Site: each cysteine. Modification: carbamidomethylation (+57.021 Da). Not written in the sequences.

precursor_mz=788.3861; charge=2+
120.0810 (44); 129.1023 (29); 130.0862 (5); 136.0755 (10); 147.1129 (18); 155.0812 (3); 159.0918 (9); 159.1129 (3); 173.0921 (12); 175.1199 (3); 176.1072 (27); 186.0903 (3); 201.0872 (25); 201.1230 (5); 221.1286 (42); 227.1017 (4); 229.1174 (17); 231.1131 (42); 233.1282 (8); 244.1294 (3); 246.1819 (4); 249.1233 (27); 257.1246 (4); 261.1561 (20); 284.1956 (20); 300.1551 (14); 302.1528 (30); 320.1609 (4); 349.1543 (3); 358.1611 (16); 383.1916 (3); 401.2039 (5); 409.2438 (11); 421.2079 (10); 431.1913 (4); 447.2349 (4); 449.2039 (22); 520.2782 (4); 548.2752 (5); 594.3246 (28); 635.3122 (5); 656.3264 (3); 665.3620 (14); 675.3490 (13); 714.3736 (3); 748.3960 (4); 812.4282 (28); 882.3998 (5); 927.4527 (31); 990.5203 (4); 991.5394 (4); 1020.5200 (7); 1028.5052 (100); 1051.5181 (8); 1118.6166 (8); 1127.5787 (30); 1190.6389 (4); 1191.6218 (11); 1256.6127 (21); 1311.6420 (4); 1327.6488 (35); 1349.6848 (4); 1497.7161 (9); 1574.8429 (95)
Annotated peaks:
120.0810: imm F
129.1023: y1-H2O
130.0862: y1-NH3
136.0755: imm Y
147.1129: y1
155.0812: int(TA-H2O)
173.0921: int(TA)
201.0872: int(AE)
201.1230: int(VT)
221.1286: a2
229.1174: int(EV)
231.1131: b2-H2O
246.1819: y2
249.1233: b2
257.1246: int(AGQ)
300.1551: int(AEV)
302.1528: b3-H2O
320.1609: b3
401.2039: int(TAEV)
409.2438: y3
421.2079: a4
431.1913: b4-H2O
449.2039: b4
520.2782: y4-NH3
548.2752: b5
594.3246: y5
665.3620: y6
812.4282: y7
927.4527: y8
1028.5052: y9
1127.5787: y10
1256.6127: y11
1327.6488: y12
Peptide: FTAEVTDFAGQYVK, secure
Modifications: none
Chemical formula: C73H106N16O23
Mass error: -2.6 ppm
Explained intensity: 68%
Bond coverage: 11 of 13
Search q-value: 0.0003
Neutral mass: 1574.758 Da
Order taken from the database: F1-T2, G10-Q11

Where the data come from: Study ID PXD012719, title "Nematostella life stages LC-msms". The sample is from Nematostella vectensis. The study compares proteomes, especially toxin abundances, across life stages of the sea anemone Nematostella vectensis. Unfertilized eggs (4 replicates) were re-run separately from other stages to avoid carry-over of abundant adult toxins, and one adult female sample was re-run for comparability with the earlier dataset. Protease used: trypsin. For these measurements the instrument was Q Exactive. Peaks come from MaxQuant's processed lists, in which most multiply charged fragments are given as 1+.